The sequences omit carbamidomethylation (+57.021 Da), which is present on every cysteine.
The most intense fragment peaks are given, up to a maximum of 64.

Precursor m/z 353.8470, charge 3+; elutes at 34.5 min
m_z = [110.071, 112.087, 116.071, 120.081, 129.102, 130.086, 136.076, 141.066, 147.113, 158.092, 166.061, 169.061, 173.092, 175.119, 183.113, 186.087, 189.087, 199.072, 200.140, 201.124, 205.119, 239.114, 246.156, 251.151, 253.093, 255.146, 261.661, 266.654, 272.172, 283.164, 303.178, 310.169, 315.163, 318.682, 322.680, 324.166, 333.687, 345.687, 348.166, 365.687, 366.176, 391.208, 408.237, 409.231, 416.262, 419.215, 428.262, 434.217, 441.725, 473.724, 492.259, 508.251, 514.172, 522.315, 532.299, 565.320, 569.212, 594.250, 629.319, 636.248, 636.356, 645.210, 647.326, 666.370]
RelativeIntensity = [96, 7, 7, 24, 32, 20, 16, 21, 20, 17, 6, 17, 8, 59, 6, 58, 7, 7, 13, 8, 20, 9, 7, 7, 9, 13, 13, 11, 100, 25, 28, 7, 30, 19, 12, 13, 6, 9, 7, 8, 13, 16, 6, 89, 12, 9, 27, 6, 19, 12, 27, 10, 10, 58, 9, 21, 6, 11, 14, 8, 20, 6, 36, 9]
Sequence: LDTTHGM[Oxidation]IR
Assignment confidence: confident, 99%
Alternative assignments: none
Chemical formula: C43H74N14O15S | Bond coverage: 5 of 8 | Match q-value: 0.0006 | Neutral mass: 1058.519 Da
Fragment matches:
110.071 immonium H
112.087 immonium R-NH3
158.092 y1-NH3
175.119 y1
201.124 a2
283.164 y5-CH4SO++
315.163 y5++
333.687 y6-CH4SO++
365.687 y6++
428.262 y4-CH4SO
441.725 y8-CH4SO++
473.724 y8++
492.259 y4
565.320 y5-CH4SO
629.319 y5
666.370 y6-CH4SO

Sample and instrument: Proteins were cut into peptides with trypsin. Which instrument and fragmentation? Orbitrap Exploris 480 and HCD.